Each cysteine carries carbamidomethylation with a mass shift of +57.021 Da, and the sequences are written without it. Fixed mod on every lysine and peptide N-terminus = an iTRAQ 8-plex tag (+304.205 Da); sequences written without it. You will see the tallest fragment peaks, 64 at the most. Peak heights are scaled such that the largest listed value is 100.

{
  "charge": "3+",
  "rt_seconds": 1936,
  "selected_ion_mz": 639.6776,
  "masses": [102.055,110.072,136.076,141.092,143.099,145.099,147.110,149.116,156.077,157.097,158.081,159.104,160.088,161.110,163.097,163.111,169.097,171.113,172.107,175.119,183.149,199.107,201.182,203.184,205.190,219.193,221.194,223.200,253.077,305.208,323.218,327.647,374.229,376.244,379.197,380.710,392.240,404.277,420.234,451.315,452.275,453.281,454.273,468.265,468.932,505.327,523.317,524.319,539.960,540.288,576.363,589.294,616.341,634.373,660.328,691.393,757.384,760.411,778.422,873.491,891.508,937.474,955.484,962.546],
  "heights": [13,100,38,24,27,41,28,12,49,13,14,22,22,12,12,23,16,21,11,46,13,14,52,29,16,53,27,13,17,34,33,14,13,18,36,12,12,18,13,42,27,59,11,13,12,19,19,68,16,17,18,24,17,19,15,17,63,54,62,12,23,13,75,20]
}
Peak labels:
  175.119 y1
  589.294 y5
  660.328 y6
  757.384 y7
  379.197 y7^2
  955.484 y9
  392.240 b1
  505.327 b2
  634.373 b3
  691.393 b4
  778.422 b5
  891.508 b6
  962.546 b7
  937.474 y9-18
  760.411 b5-18
  873.491 b6-18
  102.055 imm E
Sequences that fit:
1) SLEGSIAPTPATSPER (99%)
Molecular formula: C75[13C]7H137N22[15N]O29
Calculated mass: 1916.0158 Da
Precursor mass error: -2.5 ppm
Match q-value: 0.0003
From protein: Alpha-tubulin N-acetyltransferase (C7M84_021423, A0A423U8T1)
Location: 381-396
Taxon: Penaeus vannamei
Order not shown by the fragments: P8-T9, T12-E15

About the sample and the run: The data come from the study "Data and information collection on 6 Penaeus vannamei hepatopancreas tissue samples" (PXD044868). organism=Penaeus vannamei. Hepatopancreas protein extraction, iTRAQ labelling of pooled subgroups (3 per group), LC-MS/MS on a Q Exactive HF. Experimental condition: material: hepatopancreas; treatment: white spot syndrome virus infection; time: 12 h post infection. Peptides were generated by digestion with trypsin. Spectra from Q Exactive HF.